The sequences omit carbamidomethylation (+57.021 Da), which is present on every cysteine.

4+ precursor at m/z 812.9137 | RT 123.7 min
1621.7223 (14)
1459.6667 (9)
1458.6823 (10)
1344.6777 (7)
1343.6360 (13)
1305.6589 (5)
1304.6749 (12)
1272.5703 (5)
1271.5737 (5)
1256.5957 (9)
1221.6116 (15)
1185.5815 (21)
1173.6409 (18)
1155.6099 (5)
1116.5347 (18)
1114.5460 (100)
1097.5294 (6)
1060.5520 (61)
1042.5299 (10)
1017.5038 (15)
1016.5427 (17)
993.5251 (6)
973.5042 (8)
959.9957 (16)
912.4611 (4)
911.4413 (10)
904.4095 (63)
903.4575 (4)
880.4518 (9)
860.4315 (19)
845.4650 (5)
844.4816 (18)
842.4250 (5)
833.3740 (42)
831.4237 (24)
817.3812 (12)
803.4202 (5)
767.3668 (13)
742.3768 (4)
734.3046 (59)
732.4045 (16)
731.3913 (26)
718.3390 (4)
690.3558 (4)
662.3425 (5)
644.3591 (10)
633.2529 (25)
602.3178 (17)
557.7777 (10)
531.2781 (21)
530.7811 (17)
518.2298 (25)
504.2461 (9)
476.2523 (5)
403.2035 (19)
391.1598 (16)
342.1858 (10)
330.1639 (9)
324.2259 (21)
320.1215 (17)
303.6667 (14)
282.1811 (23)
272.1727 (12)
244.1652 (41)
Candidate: TVSKDTVITDIMPLIYDSAAPIAVTDDNNR (secure, 99%)
Modified residues: none
Elemental formula: C140H230N36O50S
Theoretical neutral mass: 3247.6282 Da
Mass error: -0.8 ppm
Bonds covered: 16 of 29
Protein match: Quaternary amine transport ATP-binding protein (IGS65_002935, A0AAX1K3U8)
Neutral mass: 3247.626 Da
Order not shown by the fragments: T1-D5, T6-V7, T9-D10, P13-Y16, D17-A19, N28-R30
What each peak is: 1114.5460: y10; 904.4095: y8; 1060.5520: b10; 734.3046: y6; 833.3740: y7; 731.3913: b7; 633.2529: y5; 518.2298: y4; 282.1811: internal-API; 324.2259: internal-PLI; 531.2781: b5; 1185.5815: y11; 403.2035: y3; 1173.6409: b11; 844.4816: b8; 602.3178: internal-PLIYD; 530.7811: b10^2; 1017.5038: y9; 1304.6749: b12; 557.7777: y10^2; 1042.5299: b10-18; 342.1858: internal-IMP; 1458.6823: y14; 330.1639: internal-ITD; 1097.5294: y10-17; 1155.6099: b11-18

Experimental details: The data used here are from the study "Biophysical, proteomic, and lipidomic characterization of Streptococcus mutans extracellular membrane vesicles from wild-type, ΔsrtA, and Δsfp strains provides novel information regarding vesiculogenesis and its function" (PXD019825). This sample is of Streptococcus mutans serotype C origin. Experimental condition: material: cytoplasmic membrane; medium: Terleckyj defined medium; genotype: wild type. Protease used: trypsin. Instrument used: Q Exactive HF.